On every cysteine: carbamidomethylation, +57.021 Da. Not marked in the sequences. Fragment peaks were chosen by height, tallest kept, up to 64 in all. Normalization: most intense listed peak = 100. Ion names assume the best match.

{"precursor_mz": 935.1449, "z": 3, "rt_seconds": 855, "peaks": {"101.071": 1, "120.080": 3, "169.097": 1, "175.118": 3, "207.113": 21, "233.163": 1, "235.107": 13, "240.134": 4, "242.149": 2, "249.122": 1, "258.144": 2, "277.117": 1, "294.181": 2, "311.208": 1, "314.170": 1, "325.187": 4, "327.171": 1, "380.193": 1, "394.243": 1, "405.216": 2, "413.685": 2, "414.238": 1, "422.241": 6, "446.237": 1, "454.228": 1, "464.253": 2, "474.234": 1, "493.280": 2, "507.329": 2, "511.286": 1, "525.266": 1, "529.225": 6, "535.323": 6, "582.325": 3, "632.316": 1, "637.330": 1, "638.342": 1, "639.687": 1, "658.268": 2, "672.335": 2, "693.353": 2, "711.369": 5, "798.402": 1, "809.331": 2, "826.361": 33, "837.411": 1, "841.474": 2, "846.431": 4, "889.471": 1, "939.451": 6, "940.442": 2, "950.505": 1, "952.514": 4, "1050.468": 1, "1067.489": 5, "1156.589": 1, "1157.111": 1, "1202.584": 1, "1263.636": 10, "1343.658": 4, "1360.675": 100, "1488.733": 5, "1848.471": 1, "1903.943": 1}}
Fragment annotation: 1360.675 y12 | 826.361 y7 | 207.113 a2 | 235.107 b2 | 1263.636 y11 | 529.225 y4 | 422.241 int QPPV | 535.323 int PPVQL | 939.451 y8 | 1488.733 y13 | 1067.489 y9 | 1343.658 y12-NH3 | 325.187 int PVQ | 240.134 int PAA | 120.080 immonium F | 175.118 y1 | 413.685 y7(2+) | 294.181 int PPV | 405.216 b4 | 809.331 y7-NH3 | 672.335 y12-NH3(2+) | 658.268 y5 | 242.149 int LQ | 258.144 int LGS | 511.286 int PAAGTL | 169.097 int PA | 474.234 b5-H2O | 1156.589 y22(2+) | 1050.468 y9-NH3 | 1202.584 b13 | 632.316 y11(2+) | 314.170 int LAE | 101.071 immonium Q
Leading candidate: SFLGSPAAGTLAELQPPVQLPAEGCHR
P(correct): 99%
Competing matches: none close
Mods: only the fixed ones; Molecular formula: C123H195N35O38S; Monoisotopic mass: 2802.4123 Da; Intensity explained: 83%; Bonds covered: 13 of 26

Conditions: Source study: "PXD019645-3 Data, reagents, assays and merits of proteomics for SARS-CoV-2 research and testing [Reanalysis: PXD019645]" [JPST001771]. The sample: material: cells. Enzyme: trypsin. These spectra were measured on Orbitrap Fusion Lumos.